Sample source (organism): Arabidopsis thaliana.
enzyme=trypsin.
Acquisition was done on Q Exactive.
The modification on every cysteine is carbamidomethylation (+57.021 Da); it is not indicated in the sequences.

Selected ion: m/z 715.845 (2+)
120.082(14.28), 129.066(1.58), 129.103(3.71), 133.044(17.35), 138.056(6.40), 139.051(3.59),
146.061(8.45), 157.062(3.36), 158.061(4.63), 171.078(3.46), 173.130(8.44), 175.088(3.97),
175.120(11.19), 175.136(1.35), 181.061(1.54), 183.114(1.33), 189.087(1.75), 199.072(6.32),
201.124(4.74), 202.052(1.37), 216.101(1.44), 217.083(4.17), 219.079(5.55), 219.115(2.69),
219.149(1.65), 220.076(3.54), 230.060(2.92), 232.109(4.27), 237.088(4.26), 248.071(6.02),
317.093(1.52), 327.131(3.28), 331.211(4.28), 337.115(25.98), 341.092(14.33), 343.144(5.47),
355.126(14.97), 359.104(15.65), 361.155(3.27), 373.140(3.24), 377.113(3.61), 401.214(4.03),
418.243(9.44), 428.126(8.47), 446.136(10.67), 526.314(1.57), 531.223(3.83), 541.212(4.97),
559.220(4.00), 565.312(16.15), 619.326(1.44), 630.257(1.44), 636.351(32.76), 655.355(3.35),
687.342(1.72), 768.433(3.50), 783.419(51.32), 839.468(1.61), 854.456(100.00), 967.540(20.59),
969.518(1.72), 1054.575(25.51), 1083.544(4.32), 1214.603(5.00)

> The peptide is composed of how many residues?
Peptide length = 13 residues.

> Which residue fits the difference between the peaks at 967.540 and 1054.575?
Spacing 87.035 -> serine (S), residue mass 87.032.

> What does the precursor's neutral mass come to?
Mass (neutral) 1429.675 Da, computed as (m/z − 1.00728) × 2.

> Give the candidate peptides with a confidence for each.
ESCSIAFAFSGVR - 0.99

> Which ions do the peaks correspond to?
imm. F (120.082), imm. C(cam) (133.044), int(SI-28) (173.130), y1 (175.120), int(SI-18) (183.114), a2 (189.087), b2-18 (199.072), int(SI) (201.124), b2 (217.083), int(AF) (219.115), int(SC-28) (220.076), int(SC-18) (230.060), int(SC) (248.071), y3 (331.211), int(CSI-18) (343.144), b3-18 (359.104), int(CSI) (361.155), b3 (377.113), y4-17 (401.214), y4 (418.243), b4-18 (446.136), b5-18 (559.220), y5 (565.312), y6-17 (619.326), b6-18 (630.257), y6 (636.351), y7 (783.419), y8 (854.456), y9 (967.540), y10 (1054.575), y11 (1214.603)

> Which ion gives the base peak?
The peak at m/z 854.456 is the ion y8, which here means the last 8 residues (AFAFSGVR), charge 1+.

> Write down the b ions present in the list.
b2 and b3.

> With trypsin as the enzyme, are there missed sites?
Count: 0.